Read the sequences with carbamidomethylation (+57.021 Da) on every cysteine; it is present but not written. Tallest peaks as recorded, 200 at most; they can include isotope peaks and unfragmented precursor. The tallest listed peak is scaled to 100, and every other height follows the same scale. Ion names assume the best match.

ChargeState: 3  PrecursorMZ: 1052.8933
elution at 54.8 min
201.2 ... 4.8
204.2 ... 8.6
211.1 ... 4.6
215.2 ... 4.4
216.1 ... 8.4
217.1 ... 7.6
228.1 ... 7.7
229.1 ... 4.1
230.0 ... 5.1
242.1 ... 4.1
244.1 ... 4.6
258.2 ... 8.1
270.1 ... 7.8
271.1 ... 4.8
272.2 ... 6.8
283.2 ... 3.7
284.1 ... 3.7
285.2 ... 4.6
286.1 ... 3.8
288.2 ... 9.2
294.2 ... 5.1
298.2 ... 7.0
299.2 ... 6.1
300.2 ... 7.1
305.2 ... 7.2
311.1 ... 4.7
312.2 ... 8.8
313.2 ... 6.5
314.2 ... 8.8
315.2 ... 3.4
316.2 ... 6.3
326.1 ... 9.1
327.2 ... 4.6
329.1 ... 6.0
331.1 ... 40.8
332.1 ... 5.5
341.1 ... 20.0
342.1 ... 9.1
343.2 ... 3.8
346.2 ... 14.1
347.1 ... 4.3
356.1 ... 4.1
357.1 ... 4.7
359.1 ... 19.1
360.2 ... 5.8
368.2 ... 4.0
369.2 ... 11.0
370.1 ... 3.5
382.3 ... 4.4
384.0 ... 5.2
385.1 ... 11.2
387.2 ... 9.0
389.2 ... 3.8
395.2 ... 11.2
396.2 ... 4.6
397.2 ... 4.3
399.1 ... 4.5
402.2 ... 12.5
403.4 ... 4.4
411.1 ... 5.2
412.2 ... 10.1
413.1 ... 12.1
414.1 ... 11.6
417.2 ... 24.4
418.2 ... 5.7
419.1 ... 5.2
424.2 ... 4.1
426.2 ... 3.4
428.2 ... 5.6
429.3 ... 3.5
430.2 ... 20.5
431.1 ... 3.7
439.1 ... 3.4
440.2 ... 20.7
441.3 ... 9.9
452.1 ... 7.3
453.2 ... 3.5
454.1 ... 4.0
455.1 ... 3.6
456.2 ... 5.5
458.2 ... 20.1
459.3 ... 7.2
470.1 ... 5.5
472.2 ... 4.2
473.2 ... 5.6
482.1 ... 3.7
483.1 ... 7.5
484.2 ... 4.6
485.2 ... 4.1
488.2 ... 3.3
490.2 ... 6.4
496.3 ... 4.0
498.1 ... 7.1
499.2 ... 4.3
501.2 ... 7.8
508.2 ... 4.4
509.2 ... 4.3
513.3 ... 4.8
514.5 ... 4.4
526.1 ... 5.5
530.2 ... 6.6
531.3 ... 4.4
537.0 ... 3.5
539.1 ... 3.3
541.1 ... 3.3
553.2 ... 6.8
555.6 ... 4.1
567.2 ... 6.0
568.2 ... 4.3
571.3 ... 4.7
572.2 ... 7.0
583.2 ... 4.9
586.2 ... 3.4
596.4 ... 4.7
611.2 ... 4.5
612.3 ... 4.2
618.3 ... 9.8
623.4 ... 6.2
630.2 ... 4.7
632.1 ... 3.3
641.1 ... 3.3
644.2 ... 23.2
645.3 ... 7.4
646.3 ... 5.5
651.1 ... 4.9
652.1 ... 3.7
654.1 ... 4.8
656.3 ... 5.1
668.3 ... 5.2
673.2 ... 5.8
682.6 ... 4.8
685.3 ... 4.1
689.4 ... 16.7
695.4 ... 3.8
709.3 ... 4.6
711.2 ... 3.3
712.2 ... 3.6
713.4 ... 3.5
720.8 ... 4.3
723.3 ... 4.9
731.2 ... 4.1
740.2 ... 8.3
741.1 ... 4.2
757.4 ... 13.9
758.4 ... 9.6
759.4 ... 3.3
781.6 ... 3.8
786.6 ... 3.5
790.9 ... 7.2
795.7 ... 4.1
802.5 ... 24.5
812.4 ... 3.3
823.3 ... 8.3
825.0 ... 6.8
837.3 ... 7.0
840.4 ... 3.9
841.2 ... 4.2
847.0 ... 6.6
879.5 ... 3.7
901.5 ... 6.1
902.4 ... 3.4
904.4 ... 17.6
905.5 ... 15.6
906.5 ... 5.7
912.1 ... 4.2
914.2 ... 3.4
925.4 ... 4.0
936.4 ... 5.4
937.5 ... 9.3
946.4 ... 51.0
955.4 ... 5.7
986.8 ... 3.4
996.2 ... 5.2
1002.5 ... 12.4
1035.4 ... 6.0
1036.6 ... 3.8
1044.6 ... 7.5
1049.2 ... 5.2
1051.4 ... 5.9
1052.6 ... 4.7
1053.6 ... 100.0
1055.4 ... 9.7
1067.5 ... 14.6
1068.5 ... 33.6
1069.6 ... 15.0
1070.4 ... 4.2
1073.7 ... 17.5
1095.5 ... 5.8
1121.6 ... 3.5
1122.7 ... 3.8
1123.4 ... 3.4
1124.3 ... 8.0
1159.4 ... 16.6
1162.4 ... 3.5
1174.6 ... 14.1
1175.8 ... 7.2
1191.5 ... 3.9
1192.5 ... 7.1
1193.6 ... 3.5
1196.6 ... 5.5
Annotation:
346.2 y(4)
417.2 y(5)
530.2 y(6)
644.2 y(7)
757.4 y(8)
904.4 y(9)
1067.5 y(10)
258.2 b(3)
359.1 b(4)
458.2 b(5)
571.3 b(6)
685.3 b(7)
1068.5 b(11)
329.1 y(4)-NH3
399.1 y(5)-H2O
341.1 b(4)-H2O
440.2 b(5)-H2O
668.3 b(7)-NH3
230.0 a(3)
331.1 a(4)
430.2 a(5)
360.2 b(4)+i
418.2 y(5)+i
459.3 b(5)+i
645.3 y(7)+i
1069.6 b(11)+i
Hits:
* AADTVINGVARPIDIGQVNGQYFINIAGGGR | 90%
PTMs: none
Theoretical neutral mass: 3155.6476 Da
Precursor mass error: +3.3 ppm
Intensity explained: 24%
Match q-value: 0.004
Taxon: Bacillus subtilis
Measured neutral mass: 3155.658 Da
Residues whose order the peaks leave open: A1-D3, G8-R11, P12-Q21, G28-R31

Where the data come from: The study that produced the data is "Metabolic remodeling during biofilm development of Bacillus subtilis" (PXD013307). The specimen is from Bacillus subtilis subsp. subtilis NCIB 3610 = ATCC 6051 = DSM 10. Sample details: strain: NCIB 3610; material: pellicle biofilm cells; time: 32 h. Protease used: trypsin. Ions fragmented via HCD. MS2 resolution: low (0.5 m/z tolerance).